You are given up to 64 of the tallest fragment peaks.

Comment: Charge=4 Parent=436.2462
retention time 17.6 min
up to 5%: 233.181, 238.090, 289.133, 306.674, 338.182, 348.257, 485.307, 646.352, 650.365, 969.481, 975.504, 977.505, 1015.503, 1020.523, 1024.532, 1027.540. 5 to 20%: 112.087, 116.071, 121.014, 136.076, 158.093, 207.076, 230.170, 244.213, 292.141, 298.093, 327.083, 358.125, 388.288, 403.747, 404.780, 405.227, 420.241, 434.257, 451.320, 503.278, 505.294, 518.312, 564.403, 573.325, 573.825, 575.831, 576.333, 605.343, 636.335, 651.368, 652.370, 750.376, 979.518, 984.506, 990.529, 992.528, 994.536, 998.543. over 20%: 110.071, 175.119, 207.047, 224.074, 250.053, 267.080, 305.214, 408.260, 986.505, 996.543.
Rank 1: (+304.21)-EAMNHPGHLK(+304.21), secure, 99%
Mass error: -1.9 ppm; Explained intensity: 24%; Bond coverage: 6 of 9; Protein's organism: Homo sapiens; Measured neutral mass: 1740.956 Da; Order taken from the database: H5-H8
Peak assignments:
mz,ion
110.071,imm H
305.214,intact tag
451.320,y1
505.294,b2
434.257,b1
750.376,b4
564.403,y2
405.227,internal PGHL
292.141,internal HPG
636.335,b3
646.352,y9-NH3++

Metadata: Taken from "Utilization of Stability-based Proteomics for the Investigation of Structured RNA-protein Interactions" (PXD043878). Derived from Homo sapiens. The sample: strain: LNCaP; material: nuclear lysate. The digest was prepared with trypsin. The fragmentation method was HCD, and the measurements were made on Orbitrap Exploris 480.